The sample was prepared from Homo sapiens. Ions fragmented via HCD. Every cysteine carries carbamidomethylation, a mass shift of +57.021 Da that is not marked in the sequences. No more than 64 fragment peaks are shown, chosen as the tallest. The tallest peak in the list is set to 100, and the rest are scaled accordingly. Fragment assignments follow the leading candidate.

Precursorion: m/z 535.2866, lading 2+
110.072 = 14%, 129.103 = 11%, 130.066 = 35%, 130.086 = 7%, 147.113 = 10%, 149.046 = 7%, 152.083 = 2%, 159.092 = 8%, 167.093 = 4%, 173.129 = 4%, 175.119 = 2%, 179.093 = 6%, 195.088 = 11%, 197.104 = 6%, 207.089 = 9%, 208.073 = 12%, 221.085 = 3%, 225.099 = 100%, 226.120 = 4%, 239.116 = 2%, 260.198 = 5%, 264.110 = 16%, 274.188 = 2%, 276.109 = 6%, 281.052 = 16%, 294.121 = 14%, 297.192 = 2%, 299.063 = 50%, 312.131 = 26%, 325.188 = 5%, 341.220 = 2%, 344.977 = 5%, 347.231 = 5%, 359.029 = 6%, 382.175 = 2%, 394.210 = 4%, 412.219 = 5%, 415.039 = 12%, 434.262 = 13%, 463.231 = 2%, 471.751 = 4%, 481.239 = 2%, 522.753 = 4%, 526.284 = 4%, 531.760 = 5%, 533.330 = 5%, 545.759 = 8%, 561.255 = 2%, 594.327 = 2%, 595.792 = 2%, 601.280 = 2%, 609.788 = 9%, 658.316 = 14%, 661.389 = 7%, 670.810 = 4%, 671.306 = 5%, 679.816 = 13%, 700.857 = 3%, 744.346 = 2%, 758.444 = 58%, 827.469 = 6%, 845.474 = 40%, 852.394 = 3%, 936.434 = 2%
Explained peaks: imm(H) = 110.072 | y(1)-H2O = 129.103 | y(1)-NH3 = 130.086 | y(1) = 147.113 | a(2) = 197.104 | b(2)-H2O = 207.089 | b(2) = 225.099 | int PGA = 226.120 | y(2) = 260.198 | b(3)-H2O = 294.121 | b(3) = 312.131 | int PGAV = 325.188 | y(3) = 347.231 | int PGAVS = 412.219 | y(4) = 434.262 | prec-H2O 2+ = 526.284 | y(5) = 533.330 | y(7) = 661.389 | y(8) = 758.444 | y(9)-H2O = 827.469 | y(9) = 845.474
Possible peptides:
- SHSPGAVSSLK, probability 99%
Modified residues: none | Explained intensity: 54% | Bonds covered: 8 of 10 | From protein: WD repeat and coiled-coil-containing protein (WDCP, Q9H6R7) | Protein positions: 688-698 | Species: Homo sapiens | Neutral mass: 1068.559 Da | Order taken from the database: S1-H2, G5-A6